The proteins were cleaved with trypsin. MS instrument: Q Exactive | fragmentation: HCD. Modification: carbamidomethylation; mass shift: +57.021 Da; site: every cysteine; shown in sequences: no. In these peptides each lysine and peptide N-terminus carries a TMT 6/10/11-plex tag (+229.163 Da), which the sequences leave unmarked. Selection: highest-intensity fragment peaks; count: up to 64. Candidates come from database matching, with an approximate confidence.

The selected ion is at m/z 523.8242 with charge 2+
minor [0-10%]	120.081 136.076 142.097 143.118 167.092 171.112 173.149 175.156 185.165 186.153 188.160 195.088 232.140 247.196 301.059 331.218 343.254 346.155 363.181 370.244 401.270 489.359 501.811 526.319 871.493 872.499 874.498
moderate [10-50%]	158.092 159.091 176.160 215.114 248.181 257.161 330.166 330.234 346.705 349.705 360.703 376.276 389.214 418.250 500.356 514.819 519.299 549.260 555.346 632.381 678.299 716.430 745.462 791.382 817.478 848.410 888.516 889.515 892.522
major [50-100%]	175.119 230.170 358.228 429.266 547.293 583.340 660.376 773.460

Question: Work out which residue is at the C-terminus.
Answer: R = arginine.

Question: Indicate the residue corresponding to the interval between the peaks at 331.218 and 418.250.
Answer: The distance between the peaks is 87.032, which fits the residue mass of serine (S), 87.032.

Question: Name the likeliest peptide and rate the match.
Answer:
- TSELLVR (0.99)

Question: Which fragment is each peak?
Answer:
y1: 175.119
y4: 500.356
y6: 716.430
b1: 331.218
b2: 418.250
b3: 547.293
b4: 660.376
b5: 773.460
y1-NH3: 158.092
y2-NH3: 257.161
y3-NH3: 370.244
a3: 519.299
a4: 632.381
a5: 745.462
precursor-H2O^2: 514.819
SEL internal: 330.166
cleaved tag: 230.170

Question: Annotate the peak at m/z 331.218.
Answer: Ion: b1. m/z: 331.218. Corresponds to the first residue (T), charge 1+.